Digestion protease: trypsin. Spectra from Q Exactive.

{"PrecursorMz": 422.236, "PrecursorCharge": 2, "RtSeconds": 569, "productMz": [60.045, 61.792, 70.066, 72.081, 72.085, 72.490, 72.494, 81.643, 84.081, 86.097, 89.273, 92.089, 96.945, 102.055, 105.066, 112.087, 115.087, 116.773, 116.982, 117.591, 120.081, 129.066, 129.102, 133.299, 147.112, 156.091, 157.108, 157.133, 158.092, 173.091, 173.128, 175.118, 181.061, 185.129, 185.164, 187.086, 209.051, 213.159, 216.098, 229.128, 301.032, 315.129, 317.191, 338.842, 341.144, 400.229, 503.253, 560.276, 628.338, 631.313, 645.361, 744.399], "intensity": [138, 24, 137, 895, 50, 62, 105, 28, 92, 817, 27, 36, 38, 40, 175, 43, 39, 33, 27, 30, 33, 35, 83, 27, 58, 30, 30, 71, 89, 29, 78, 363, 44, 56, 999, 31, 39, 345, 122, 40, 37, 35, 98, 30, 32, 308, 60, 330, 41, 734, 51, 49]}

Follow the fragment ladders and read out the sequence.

Neutral mass 842.457 Da (precursor m/z 422.236, 2+).

Take water plus a proton (19.018) as the start and read the y series from the C-terminus:
y1 175.118: +156.100 = R
y3 317.191: +142.073 = perhaps A + A
y 503.253: +186.062 = a gap that may be W, or A + D, or E + G (this step gives no order)
y 560.276: +57.023 = G
y 631.313: +71.037 = A
y 744.399: +113.086 = L/I
Between the last y ion and the whole peptide (MH+): 99.07 = V

So far the sequence reads VLAG<186.062><142.073>R, with masses in place of the unread parts. I and L are not distinguished.

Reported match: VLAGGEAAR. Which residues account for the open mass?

Gap 186.062 -> GE (186.064)
Gap 142.073 -> AA (142.074)
Its calculated mass is 842.461 Da, and the precursor gives 842.457.

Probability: 99%
Assigned peaks: 175.12 is y1; 317.19 is y3; 503.25 is y5; 560.28 is y6; 631.31 is y7; 744.40 is y8; 213.16 is b2; 157.11 is y1-H2O; 158.09 is y1-NH3; 229.13 is y2-NH3; 185.16 is a2; 129.07 is int. AG; 157.13 is int. LA-CO; 185.13 is int. LA; 315.13 is int. AGGE; 72.08 is imm V; 86.10 is imm L/I; 102.06 is imm E; 112.09 is imm R-NH3